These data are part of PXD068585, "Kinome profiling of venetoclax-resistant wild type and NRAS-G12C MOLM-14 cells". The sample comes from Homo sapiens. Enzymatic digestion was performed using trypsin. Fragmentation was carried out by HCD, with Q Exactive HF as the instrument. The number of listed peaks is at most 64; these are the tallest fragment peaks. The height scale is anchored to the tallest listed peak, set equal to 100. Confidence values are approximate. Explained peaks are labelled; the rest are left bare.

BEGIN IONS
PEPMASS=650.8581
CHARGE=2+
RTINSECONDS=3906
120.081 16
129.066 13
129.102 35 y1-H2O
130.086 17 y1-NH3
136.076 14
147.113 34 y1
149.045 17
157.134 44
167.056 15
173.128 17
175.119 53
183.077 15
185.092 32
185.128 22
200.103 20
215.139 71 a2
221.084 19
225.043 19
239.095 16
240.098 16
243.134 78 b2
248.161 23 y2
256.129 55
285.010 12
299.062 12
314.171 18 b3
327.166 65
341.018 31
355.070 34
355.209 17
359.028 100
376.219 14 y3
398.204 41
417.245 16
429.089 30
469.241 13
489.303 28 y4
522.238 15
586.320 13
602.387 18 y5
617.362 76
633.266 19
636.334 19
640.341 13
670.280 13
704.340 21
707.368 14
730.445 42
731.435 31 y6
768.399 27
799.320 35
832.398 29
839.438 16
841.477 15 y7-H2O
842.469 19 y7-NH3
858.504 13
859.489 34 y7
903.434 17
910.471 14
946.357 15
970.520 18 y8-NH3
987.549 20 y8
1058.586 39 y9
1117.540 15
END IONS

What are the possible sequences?
- LQ[Deamidated]AQQELLQTK (98%)

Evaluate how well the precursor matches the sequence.
m/z (calc) = 650.8590; error = -1.4 ppm.